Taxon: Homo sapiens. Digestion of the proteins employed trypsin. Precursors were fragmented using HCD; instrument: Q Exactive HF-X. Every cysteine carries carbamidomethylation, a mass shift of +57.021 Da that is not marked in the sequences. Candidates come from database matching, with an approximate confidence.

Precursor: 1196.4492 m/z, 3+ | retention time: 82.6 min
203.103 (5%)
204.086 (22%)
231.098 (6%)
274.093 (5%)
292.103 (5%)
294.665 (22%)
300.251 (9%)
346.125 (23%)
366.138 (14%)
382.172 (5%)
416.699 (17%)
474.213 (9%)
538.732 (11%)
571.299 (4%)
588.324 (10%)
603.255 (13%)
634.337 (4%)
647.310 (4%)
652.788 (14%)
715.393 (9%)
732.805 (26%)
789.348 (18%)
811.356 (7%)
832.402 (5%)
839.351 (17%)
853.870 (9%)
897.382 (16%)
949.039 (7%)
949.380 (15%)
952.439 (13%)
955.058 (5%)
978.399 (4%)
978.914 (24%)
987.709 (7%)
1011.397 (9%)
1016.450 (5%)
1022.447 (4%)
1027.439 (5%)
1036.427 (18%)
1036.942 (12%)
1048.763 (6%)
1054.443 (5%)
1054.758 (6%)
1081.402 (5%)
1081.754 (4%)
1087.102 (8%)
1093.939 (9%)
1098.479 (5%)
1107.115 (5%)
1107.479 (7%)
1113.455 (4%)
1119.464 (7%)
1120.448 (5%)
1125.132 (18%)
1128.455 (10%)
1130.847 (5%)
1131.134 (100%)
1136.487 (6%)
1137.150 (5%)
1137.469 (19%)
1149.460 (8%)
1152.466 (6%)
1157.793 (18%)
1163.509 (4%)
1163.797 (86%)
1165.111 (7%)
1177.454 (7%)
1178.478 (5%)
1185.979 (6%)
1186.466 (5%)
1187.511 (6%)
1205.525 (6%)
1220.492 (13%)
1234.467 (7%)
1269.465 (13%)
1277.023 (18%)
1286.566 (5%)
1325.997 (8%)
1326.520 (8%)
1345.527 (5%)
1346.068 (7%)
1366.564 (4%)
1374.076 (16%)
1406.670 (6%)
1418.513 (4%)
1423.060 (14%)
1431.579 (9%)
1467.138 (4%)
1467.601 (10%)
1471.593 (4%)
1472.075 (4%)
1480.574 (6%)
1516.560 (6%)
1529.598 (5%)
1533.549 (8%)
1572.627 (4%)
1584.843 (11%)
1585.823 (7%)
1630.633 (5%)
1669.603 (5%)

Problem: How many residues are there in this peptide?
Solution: Peptide length = 29 residues.

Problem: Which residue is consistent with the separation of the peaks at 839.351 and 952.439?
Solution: The observed gap, 113.088, agrees with the residue mass of leucine or isoleucine (L/I), 113.084.

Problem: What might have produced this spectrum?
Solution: TEDLADGHLS[Phospho]DS[Phospho]DDYSELCVEEDEDQRER (99%)

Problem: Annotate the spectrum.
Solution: y4 at 588.32 | y4++ at 294.67 | y6 at 832.40 | y6++ at 416.70 | y7++ at 474.21 | y8++ at 538.73 | y9 at 1205.53 | y9++ at 603.26 | y10++ at 652.79 | y11++ at 732.81 | y12++ at 789.35 | y13++ at 853.87 | y14++ at 897.38 | y15++ at 978.91 | y16++ at 1036.43 | y17++ at 1093.94 | y18++ at 1177.45 | b2 at 231.10 | b3 at 346.13 | b8 at 839.35 | b9 at 952.44 | b11 at 1234.47 | y4-NH3 at 571.30 | y9-H2O at 1187.51 | y10-H2O at 1286.57 | y16-H2O++ at 1027.44 | y18-H3PO4++ at 1128.46 | y19-H3PO4++ at 1185.98 | y20-H3PO4++ at 1269.47 | y21-H3PO4++ at 1326.00 | y23-H3PO4++ at 1423.06 | y24-H3PO4++ at 1480.57 | y26-H3PO4++ at 1572.63 | b11-H3PO4 at 1136.49 | b13-H3PO4 at 1418.51 | b14-H3PO4 at 1533.55 | a2 at 203.10 | a8 at 811.36 | precursor-H3PO4+++ at 1163.80